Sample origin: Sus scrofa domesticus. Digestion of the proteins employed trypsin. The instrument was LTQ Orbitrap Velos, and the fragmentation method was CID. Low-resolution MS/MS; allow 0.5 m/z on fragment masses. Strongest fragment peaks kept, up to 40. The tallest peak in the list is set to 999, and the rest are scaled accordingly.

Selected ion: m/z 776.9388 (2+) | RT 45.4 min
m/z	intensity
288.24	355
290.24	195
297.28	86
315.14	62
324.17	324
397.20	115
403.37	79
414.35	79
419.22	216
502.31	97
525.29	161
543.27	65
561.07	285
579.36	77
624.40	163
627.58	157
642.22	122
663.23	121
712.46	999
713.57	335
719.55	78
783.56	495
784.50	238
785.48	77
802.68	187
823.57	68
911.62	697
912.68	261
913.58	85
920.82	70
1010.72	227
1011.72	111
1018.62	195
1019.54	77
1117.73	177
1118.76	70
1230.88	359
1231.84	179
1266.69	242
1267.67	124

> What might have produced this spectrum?
EVADQVKAPLVLRD (0.99)

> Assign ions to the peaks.
290.24	y2
397.20	b4-H2O
403.37	y3
502.31	y4
525.29	b5-H2O
543.27	b5
561.07	y10-H2O^2
624.40	b6-H2O
627.58	y11^2
642.22	b6
663.23	y12^2
712.46	y6
713.57	y6+i
783.56	y7
784.50	y7+i
823.57	b8-H2O
911.62	y8
912.68	y8+i
1010.72	y9
1011.72	y9+i

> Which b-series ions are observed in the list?
b5 and b6.

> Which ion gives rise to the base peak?
The identity of the m/z 712.46 peak is y6: the last 6 residues (PLVLRD), charge 1+.